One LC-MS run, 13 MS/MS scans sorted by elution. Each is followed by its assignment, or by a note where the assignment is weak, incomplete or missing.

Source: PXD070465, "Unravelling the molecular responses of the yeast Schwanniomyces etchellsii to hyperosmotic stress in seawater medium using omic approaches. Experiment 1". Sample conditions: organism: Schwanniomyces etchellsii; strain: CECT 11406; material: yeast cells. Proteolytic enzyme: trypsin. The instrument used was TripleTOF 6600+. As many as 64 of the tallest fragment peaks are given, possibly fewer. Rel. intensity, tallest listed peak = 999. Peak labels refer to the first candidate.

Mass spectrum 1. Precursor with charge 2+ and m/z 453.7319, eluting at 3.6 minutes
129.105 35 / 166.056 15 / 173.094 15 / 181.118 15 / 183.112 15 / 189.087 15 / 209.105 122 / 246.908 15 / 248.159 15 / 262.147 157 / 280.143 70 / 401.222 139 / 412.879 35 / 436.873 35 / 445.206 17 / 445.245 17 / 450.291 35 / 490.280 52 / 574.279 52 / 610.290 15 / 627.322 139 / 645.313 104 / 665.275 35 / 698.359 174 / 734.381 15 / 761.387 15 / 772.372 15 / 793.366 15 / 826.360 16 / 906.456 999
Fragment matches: parent at 906.456, y6 at 698.359, y2 at 262.147, y5 at 627.322, b2 at 209.105, b6 at 645.313, b3 at 280.143, y5-17 at 610.290
Likeliest peptide: AHAHIDSR
How sure: 0.85
Mods: none | Error: +2.7 ppm | Share of listed intensity explained: 74%

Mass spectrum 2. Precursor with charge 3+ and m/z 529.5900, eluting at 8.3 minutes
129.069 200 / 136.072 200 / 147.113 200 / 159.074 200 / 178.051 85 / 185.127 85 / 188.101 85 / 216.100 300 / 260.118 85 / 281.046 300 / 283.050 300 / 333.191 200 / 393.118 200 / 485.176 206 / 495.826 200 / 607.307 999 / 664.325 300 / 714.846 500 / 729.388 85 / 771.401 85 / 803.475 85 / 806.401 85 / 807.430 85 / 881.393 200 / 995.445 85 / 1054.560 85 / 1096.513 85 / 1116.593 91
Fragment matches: y10^2+ at 607.307, y12^2+ at 714.846, y3-17^2+ at 216.100, y11^2+ at 664.325, y1 at 147.113, b2 at 159.074, y2 at 333.191
Likeliest peptide: SATNPPQSAREDWK
How sure: 0.90
Mods: none | Error: -0.2 ppm | Share of listed intensity explained: 48%

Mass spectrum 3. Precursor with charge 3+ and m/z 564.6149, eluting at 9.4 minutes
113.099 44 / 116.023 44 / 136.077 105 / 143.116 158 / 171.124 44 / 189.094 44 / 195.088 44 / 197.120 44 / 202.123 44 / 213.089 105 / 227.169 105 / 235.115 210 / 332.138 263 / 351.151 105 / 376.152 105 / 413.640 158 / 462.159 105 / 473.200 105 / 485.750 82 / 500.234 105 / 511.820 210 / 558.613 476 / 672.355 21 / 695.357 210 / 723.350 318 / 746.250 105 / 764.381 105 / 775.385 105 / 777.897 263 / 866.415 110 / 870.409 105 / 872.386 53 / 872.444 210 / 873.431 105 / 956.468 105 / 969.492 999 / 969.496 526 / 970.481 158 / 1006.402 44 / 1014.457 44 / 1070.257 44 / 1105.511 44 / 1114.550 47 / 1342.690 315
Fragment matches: y9 at 969.492, parent-18^3+ at 558.613, b6 at 723.350, y12 at 1342.690, b3-18 at 332.138, y14^2+ at 777.897, b2 at 235.115, y8 at 872.444, imm(Y) at 136.077, int PD at 213.089, int DPY at 376.152, int PDPY at 473.200, y7 at 775.385
Likeliest peptide: HPDPYIPPC(+57.02)RPGGTK
How sure: 0.90
Mods: carbamidomethylation on C9 | Error: -1.2 ppm | Share of listed intensity explained: 53%

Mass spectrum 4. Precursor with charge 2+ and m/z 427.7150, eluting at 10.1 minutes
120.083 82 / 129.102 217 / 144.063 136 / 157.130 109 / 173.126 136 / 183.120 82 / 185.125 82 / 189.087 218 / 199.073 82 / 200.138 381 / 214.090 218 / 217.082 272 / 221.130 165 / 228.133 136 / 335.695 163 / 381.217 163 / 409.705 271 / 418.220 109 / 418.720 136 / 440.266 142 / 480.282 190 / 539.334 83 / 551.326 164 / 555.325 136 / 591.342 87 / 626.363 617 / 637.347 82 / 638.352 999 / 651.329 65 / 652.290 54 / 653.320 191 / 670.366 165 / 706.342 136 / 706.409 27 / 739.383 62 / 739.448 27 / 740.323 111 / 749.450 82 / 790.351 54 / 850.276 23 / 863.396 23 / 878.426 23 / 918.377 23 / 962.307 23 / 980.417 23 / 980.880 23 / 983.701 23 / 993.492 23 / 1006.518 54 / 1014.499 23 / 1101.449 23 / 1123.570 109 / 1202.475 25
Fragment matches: y6 at 638.352, b2 at 217.082, a2 at 189.087, y1-18 at 129.102, y4 at 480.282, y5 at 551.326, y3 at 381.217, imm(F) at 120.083, b2-18 at 199.073
Likeliest peptide: DTSAVSFK
How sure: 0.75

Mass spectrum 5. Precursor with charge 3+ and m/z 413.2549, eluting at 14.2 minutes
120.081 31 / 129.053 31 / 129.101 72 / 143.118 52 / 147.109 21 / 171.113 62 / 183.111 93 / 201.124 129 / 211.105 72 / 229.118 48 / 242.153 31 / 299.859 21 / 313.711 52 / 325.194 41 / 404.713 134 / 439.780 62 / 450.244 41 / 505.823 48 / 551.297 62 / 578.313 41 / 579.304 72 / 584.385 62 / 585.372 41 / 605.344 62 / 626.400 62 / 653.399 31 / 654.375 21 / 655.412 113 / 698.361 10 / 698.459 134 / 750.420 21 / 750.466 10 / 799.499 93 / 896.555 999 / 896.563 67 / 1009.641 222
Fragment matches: y8 at 896.555, y9 at 1009.641, y6 at 698.459, a2 at 201.124, y7 at 799.499, b2-18 at 211.105, y1-18 at 129.101, y8-18^2+ at 439.780, b2 at 229.118
Likeliest peptide: EVLPTNVKPLK
How sure: 0.90
Mods: none | Error: -1.1 ppm | Share of listed intensity explained: 58%

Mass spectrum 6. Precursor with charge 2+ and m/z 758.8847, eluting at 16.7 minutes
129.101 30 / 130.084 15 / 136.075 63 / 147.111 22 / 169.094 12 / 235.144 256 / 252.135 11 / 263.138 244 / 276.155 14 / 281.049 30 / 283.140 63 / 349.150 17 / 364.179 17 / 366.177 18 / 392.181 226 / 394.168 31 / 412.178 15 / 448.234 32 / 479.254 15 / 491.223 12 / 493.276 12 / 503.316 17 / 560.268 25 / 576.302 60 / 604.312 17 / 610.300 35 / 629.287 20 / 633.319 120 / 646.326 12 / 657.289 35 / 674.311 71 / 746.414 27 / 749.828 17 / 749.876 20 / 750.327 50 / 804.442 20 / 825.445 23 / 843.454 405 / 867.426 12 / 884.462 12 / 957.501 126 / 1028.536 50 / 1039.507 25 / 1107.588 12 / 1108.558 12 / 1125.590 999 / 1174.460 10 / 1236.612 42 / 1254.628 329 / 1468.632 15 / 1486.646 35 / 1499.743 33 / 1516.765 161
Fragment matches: y12 at 1125.590, y9 at 843.454, y13 at 1254.628, a2 at 235.144, b2 at 263.138, b3 at 392.181, parent at 1516.765, y10 at 957.501, y7 at 633.319, b6 at 674.311, int PAN at 283.140, imm(Y) at 136.075, y6 at 576.302, y11 at 1028.536, y13-18 at 1236.612, b6-17 at 657.289, y4 at 448.234, y1-18 at 129.101, b5 at 560.268, y9-18 at 825.445, y1 at 147.111, parent-18^2+ at 749.876, y1-17 at 130.084, y10^2+ at 479.254, y2 at 276.155, int PANPL at 493.276, b8-17 at 867.426, y12-18 at 1107.588, y12-17 at 1108.558
Likeliest peptide: YVEPANPLGGAATEK
How sure: 0.99
Mods: none | Error: -1.4 ppm | Share of listed intensity explained: 87%

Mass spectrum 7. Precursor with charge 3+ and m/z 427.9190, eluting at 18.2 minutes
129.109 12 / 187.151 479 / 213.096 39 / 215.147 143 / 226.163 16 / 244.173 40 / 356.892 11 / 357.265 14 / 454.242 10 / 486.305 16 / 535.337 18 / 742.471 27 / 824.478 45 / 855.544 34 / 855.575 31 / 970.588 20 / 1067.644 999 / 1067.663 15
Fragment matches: none
Likeliest peptide: no confident match

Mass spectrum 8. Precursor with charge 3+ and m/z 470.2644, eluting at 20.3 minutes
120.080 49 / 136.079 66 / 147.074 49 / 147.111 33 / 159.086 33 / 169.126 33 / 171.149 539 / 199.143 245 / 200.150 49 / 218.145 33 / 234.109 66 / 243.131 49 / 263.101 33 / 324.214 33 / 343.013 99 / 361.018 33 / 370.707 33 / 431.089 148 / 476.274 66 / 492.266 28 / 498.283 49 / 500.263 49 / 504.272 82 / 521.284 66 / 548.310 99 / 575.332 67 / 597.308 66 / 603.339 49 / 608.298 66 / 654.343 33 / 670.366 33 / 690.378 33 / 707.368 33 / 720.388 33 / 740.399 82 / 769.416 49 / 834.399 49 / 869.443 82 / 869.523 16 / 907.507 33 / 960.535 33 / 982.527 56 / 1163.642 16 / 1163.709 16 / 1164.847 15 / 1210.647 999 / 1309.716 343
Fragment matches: y11 at 1210.647, a2 at 171.149, y12 at 1309.716, b2 at 199.143, y10^2+ at 548.310, y7 at 740.399, y5 at 504.272, y8 at 869.443, y2 at 234.109, y11-17^2+ at 597.308, y9 at 982.527, y1 at 147.074, int LE at 243.131, y6 at 603.339, y7^2+ at 370.707
Likeliest peptide: VVDLLEHVAKASQ
How sure: 0.99
Mods: none | Error: -0.6 ppm | Share of listed intensity explained: 67%

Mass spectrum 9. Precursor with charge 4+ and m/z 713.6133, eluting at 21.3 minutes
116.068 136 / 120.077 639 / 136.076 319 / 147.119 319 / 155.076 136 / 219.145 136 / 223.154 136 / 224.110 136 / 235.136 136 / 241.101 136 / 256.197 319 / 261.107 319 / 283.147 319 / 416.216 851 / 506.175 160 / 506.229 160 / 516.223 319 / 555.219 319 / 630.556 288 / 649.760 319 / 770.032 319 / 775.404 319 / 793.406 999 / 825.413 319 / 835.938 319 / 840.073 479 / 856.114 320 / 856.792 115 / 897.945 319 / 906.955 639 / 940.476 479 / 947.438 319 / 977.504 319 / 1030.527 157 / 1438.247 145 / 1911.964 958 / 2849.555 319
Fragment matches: y7 at 793.406, b17 at 1911.964, y4 at 416.216, b16^2+ at 906.955, y8 at 940.476, imm(Y) at 136.076, y7-18 at 775.404, b16-18^2+ at 897.945
Likeliest peptide: KGYYRLDKPYSEGSPAVFYTIPDGK
How sure: 0.60

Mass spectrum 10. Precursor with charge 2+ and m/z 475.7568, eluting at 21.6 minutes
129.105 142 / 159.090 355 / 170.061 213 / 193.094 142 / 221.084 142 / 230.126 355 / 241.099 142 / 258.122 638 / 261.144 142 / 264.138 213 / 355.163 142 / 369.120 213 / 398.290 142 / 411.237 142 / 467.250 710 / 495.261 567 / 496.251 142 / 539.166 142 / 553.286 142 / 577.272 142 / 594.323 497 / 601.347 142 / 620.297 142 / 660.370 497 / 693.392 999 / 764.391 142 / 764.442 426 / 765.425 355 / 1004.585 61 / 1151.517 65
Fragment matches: y6 at 693.392, parent-17^2+ at 467.250, b2 at 258.122, y4 at 495.261, y5 at 594.323, y7 at 764.442, imm(W) at 159.090, a2 at 230.126
Likeliest peptide: WAVVSFNK
How sure: 0.85
Mods: none | Error: -3.3 ppm | Share of listed intensity explained: 55%

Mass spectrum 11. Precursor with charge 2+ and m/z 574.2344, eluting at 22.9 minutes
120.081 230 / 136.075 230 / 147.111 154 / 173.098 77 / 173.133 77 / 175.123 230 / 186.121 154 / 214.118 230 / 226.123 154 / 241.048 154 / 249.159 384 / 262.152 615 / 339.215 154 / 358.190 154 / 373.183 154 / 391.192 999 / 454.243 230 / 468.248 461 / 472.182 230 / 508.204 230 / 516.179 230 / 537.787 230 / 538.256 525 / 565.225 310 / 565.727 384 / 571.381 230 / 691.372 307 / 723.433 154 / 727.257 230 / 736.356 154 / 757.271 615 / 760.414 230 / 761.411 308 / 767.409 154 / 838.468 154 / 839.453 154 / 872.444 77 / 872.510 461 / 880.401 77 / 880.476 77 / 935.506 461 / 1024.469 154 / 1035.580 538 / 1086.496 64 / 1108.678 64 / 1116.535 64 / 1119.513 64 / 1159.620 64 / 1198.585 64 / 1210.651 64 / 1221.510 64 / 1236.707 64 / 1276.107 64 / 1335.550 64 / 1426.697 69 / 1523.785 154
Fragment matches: none
Likeliest peptide: no reliable match

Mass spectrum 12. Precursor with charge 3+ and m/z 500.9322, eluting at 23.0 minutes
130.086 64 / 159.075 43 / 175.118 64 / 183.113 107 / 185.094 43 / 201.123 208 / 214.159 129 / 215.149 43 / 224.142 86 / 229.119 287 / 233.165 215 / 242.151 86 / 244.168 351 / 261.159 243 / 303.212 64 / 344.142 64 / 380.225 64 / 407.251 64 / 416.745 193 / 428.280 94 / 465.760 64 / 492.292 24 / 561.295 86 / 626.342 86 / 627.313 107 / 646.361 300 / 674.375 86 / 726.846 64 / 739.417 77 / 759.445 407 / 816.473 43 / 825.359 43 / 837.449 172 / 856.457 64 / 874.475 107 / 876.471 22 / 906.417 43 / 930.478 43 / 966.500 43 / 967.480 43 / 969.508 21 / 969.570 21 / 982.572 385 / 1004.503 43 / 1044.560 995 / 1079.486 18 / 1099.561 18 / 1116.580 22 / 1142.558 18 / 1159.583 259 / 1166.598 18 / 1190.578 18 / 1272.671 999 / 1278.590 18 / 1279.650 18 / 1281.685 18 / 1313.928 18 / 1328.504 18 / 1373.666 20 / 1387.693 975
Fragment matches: y10 at 1272.671, y8 at 1044.560, y11 at 1387.693, b2 at 229.119, y9 at 1159.583, a2 at 201.123, y6^2+ at 416.745, y1 at 175.118, y7-17 at 930.478, y9-17 at 1142.558
Likeliest peptide: LDIDPDTITWRR
How sure: 0.85
Mods: none | Error: +1.0 ppm | Share of listed intensity explained: 48%

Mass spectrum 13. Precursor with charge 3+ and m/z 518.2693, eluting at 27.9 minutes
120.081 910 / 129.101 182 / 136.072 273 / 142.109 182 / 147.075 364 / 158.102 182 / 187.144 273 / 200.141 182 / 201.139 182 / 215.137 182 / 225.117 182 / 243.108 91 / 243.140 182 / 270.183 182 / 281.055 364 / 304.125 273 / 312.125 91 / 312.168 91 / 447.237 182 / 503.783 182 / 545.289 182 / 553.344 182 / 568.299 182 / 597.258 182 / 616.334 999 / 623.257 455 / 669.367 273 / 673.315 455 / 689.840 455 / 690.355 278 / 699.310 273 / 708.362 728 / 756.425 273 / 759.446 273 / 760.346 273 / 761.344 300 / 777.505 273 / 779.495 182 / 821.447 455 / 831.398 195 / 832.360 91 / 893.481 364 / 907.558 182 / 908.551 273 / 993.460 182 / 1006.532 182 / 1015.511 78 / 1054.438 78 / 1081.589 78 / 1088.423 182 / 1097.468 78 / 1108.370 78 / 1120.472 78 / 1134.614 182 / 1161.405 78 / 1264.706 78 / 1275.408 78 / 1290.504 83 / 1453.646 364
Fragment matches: y10^2+ at 616.334, imm(F) at 120.081, b12^2+ at 689.840, a2 at 147.075, b3-18 at 304.125, y5 at 669.367, y7^2+ at 447.237, y8^2+ at 503.783, y8 at 1006.532, y9 at 1134.614
Likeliest peptide: SSFPQIHSFSFLR
How sure: 0.75